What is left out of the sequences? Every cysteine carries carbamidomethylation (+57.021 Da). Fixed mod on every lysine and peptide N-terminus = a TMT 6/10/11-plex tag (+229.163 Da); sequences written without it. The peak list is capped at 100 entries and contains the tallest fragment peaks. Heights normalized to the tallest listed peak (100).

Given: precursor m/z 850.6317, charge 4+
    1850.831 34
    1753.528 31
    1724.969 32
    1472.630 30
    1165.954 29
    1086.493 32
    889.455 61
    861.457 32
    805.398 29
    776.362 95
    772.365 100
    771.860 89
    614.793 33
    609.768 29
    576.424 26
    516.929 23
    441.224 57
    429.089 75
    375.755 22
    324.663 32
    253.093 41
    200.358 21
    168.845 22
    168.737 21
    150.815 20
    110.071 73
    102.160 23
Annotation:
441.224 y(3)
609.768 y(10)++
771.860 y(13)++
1086.493 y(19)++
776.362 b(6)
889.455 b(7)
614.793 b(10)++
861.457 a(7)
253.093 int. HD
110.071 imm H
772.365 y(13)++ isotope
Peptide: GGSSEELHDSPQDSSDPARPGNEHQDHER, 0.60

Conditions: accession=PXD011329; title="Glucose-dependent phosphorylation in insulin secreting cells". The specimen is from Rattus norvegicus. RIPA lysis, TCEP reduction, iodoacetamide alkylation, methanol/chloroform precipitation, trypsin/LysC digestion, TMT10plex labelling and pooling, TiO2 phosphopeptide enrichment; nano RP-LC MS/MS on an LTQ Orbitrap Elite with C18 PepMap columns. Conditions of this sample: strain: INS-1E; material: cell lysate; medium: Krebs-Ringer bicarbonate HEPES buffer; extract: TiO2 phosphopeptide-enriched; multiplexed conditions: high glucose 16.7 mM and low glucose 2.5 mM at 5, 30 and 60 min. Digest: trypsin. Acquisition was done on LTQ Orbitrap Elite.